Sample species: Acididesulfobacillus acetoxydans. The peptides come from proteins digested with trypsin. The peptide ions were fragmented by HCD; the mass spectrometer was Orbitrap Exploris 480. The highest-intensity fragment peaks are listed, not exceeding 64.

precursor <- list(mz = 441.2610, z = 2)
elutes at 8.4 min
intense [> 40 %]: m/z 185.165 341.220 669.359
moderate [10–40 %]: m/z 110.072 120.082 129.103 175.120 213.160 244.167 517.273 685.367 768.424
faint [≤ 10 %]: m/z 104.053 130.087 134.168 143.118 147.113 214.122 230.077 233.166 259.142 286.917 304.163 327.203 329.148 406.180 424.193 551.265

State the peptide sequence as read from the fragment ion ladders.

Since the precursor at m/z 441.2610 has charge 2+, its neutral mass is 880.507 Da.

y ions in order from the C-terminus, measured from water plus a proton (19.018):
y1 147.113: +128.095 = K
y2 244.167: +97.054 = P
y3 341.220: +97.053 = P
y? 669.359: +328.139 = unidentified residues
y? 768.424: +99.065 = V
Last y ion to whole peptide (MH+): 113.09 = L/I

b-ion ladder, read starting at the N-terminus, from a single proton (1.007):
b2 213.160: +212.153 = a gap, perhaps L/I + V
b3 327.203: +114.043 = N

Across the two ladders, b 327.203 to the complement of y 341.220: 214.10 = a gap, perhaps D + V

Combined: LVN[214.10]PPK. These steps give only the mass of each gap. L stands for leucine or isoleucine, which have the same mass.

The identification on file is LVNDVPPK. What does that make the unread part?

214.10: DV, 214.095 by calculation
Total: 880.502 Da calculated, 880.507 Da from the precursor.

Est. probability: 99%
Interpreted peaks: y(1) 147.11 | y(2) 244.17 | y(3) 341.22 | y(6) 669.36 | y(7) 768.42 | b(2) 213.16 | b(3) 327.20 | y(1)-H2O 129.10 | y(1)-NH3 130.09 | a(2) 185.17 | internal ND 230.08 | internal VND 329.15